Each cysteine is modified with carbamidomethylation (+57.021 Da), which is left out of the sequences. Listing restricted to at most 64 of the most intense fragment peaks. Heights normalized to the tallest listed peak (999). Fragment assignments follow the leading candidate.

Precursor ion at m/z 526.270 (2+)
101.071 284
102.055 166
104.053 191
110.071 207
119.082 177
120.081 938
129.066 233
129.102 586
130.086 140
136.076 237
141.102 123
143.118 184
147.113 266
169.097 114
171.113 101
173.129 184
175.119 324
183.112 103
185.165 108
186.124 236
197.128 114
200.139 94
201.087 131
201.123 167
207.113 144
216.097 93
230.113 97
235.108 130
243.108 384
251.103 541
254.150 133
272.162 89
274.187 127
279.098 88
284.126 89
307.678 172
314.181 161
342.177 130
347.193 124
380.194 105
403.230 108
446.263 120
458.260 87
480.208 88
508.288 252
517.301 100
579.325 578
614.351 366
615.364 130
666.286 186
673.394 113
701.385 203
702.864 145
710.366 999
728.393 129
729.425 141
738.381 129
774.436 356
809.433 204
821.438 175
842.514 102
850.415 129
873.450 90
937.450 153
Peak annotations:
ion	m/z
y1	175.119
y4	508.288
y5	579.325
y6	710.366
y7	809.433
b2	129.066
b3	243.108
b4	342.177
a2	101.071
a4	314.181
M immonium	104.053
Y immonium	136.076
Leading candidate: GANVMAGYLR
P(correct): 99%
Modifications: none
Bond coverage: 6 of 9
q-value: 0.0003
Precursor neutral mass: 1050.525 Da
Order taken from the database: G1-A2, G7-L9
Likely also present: KLSEMTNSETHLNIVEVR/4 at m/z 525.77, with y2 274.187, y3 403.230, b4 458.260, y6 729.425, y7 842.514

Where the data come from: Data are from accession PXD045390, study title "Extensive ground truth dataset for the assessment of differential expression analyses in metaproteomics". The proteins were cleaved with trypsin. How were the spectra acquired? On Orbitrap Exploris 480, using HCD.